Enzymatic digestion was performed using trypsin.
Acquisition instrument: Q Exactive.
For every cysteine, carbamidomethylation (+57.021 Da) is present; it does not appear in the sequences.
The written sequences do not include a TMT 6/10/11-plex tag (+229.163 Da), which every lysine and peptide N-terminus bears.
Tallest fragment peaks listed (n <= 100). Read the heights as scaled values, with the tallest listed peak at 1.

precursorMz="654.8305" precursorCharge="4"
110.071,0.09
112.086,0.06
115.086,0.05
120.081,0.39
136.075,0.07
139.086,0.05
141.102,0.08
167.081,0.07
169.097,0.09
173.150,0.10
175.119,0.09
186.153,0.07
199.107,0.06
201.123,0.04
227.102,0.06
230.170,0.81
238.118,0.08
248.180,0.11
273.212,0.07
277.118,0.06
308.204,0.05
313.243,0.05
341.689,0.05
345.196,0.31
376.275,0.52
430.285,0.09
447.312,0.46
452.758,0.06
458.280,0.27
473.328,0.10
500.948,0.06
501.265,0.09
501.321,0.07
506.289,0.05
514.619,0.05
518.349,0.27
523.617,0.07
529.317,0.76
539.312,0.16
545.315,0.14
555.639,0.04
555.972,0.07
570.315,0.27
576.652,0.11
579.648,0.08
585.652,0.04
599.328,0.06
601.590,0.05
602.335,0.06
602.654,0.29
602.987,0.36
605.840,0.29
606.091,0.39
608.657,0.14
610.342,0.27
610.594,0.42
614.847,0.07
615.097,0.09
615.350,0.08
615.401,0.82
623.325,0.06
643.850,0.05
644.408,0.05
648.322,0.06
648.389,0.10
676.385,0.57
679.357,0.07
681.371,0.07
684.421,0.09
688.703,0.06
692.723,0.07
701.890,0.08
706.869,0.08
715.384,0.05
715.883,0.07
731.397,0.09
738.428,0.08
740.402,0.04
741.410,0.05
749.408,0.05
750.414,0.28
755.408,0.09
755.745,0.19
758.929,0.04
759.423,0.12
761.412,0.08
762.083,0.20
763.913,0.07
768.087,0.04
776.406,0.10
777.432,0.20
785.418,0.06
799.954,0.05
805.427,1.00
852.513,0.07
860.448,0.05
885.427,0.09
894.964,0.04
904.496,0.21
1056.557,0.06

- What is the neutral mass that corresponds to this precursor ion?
  With 1.00728 as the proton mass, (m/z − 1.00728) × 4 = 2615.293 Da.

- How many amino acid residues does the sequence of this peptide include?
  It contains 19 residues.

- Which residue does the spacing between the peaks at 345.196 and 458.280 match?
  Observed 113.084, residue mass 113.084, matched to leucine or isoleucine (L/I).

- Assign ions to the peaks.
  376.275 y1 +K; 447.312 y2 +A; 518.349 y3 +A; 615.401 y4 +P; 308.204 y4++; 345.196 b1 +D; 458.280 b2 +L; 529.317 b3 +A; 676.385 b4 +F; 805.427 b5 +E; 904.496 b6 +V; 643.850 b9++ +PER; 684.421 y5-H3PO4; 852.513 y7-H3PO4; 706.869 b11-H3PO4++; 430.285 a2; 501.321 a3; 648.389 a4; 777.432 a5; 141.102 internal-PA-CO; 169.097 internal-PA; 199.107 internal-PE-CO; 227.102 internal-PE; 277.118 internal-FE; 112.086 imm R-NH3; 120.081 imm F; 230.170 tag ion

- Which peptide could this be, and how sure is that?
    DLAFEVPERGS[Phospho]RPAS[Phospho]PAAK (prob. 99%)

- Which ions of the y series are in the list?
  y1, y2, y3 and y4.